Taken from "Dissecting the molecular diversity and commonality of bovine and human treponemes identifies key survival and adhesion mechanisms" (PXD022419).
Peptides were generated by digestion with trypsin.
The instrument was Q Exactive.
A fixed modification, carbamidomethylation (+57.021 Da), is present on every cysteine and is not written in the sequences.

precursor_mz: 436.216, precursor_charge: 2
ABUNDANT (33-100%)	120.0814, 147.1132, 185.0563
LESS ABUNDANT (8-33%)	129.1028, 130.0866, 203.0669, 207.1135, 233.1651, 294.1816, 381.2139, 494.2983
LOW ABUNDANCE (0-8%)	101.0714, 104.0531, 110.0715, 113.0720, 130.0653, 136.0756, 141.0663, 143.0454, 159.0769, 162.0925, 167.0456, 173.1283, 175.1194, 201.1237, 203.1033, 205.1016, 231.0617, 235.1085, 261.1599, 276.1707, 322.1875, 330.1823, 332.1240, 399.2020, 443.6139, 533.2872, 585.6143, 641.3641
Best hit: DDFISFK (prob. 99%)
Mods: none | Theoretical neutral mass: 870.4123 Da | Explained intensity: 77% | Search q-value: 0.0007 | Residues whose order the peaks leave open: none
Identified fragments: 120.0814 [imm F], 147.1132 [y1], 381.2139 [y3], 129.1028 [y1-H2O], 294.1816 [y2], 130.0866 [y1-NH3], 207.1135 [int(SF-CO)], 203.0669 [a2], 233.1651 [int(FI-CO)], 494.2983 [y4], 235.1085 [int(SF)], 231.0617 [b2], 173.1283 [int(IS-CO)], 641.3641 [y5], 261.1599 [int(FI)], 201.1237 [int(IS)], 276.1707 [y2-H2O]